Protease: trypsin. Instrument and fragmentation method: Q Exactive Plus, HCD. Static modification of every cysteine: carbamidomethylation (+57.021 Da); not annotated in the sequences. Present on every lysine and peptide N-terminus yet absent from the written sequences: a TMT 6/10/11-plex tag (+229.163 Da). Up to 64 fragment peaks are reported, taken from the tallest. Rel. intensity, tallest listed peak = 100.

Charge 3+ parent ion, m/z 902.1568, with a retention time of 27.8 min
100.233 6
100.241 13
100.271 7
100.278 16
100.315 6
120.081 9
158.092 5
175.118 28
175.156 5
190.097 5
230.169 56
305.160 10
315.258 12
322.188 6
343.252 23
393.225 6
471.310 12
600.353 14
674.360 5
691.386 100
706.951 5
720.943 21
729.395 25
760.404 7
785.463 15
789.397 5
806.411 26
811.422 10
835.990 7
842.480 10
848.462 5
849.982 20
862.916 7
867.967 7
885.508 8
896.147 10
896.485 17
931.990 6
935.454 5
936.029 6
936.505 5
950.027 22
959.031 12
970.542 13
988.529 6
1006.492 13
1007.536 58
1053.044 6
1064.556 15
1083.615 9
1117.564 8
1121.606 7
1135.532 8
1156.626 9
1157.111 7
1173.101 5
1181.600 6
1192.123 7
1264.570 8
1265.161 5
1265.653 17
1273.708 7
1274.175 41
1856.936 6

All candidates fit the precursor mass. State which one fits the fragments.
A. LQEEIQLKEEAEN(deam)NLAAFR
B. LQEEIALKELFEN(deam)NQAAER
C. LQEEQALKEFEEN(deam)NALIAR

A fits best. The counts of b and y ions that match are 32 for A, 13 for B and 10 for C.

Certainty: very high
Peaks accounted for: 175.118 -> y1, 322.188 -> y2, 393.225 -> y3, 691.386 -> y6, 806.411 -> y7, 935.454 -> y8, 1006.492 -> y9, 1135.532 -> y10, 1264.570 -> y11, 811.422 -> y12++, 867.967 -> y13++, 931.990 -> y14++, 988.529 -> y15++, 1053.044 -> y16++, 1117.564 -> y17++, 1181.600 -> y18++, 343.252 -> b1, 471.310 -> b2, 600.353 -> b3, 729.395 -> b4, 842.480 -> b5, 970.542 -> b6, 1083.615 -> b7, 720.943 -> b8++, 785.463 -> b9++, 849.982 -> b10++, 885.508 -> b11++, 950.027 -> b12++, 1007.536 -> b13++, 1064.556 -> b14++, 1156.626 -> b16++, 1192.123 -> b17++, 158.092 -> y1-NH3, 305.160 -> y2-NH3, 674.360 -> y6-NH3, 1173.101 -> y18-NH3++, 315.258 -> a1, 896.147 -> p-H2O+++, 896.485 -> p-NH3+++, 120.081 -> F immonium, 230.169 -> tag ion